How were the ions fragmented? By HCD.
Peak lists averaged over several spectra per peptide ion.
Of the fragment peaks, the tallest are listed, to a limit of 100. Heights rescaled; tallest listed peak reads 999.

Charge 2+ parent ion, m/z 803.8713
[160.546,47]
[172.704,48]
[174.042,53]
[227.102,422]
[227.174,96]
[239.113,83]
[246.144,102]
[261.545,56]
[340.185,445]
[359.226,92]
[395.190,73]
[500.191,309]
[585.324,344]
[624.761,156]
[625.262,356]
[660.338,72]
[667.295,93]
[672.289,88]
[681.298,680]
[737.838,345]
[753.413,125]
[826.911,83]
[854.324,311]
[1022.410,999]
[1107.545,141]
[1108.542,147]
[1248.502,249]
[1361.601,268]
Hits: {"THTC(+57.02)PPC(+57.02)PAPELLGG": "99%"}
Molecular formula: C68H107N19O22S2
Theoretical neutral mass: 1605.7279 Da
Matched intensity: 87%
Fragment assignments: 227.102 -> int(PE), 227.174 -> int(LL), 239.113 -> b2, 246.144 -> y3, 340.185 -> int(PEL), 359.226 -> y4, 395.190 -> int(PAPE), 500.191 -> b4, 585.324 -> y6, 624.761 -> b11(2+), 672.289 -> b12-H2O(2+), 681.298 -> b12(2+), 737.838 -> b13(2+), 753.413 -> y8, 854.324 -> b7, 1022.410 -> b9, 1107.545 -> y11, 1108.542 -> y11 13C, 1248.502 -> b11, 1361.601 -> b12